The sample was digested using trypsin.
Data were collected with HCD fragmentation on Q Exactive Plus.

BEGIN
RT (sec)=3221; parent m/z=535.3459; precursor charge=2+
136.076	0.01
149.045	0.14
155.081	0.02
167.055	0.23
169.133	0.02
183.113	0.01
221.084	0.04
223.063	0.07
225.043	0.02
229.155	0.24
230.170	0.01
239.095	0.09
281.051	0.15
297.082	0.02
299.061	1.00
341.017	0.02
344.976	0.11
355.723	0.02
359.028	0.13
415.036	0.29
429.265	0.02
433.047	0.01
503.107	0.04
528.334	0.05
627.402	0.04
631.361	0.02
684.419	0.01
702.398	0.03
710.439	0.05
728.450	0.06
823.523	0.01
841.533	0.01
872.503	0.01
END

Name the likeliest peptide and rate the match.
* (+229.16)-AGAVVTLPL, probability 0.99

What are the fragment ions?
229.155 (y2); 429.265 (b3); 528.334 (b4); 627.402 (b5); 728.450 (b6); 841.533 (b7); 710.439 (b6-18); 823.523 (b7-18); 230.170 (tag ion)

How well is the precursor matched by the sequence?
Calculated m/z: 535.3446; error: +2.5 ppm.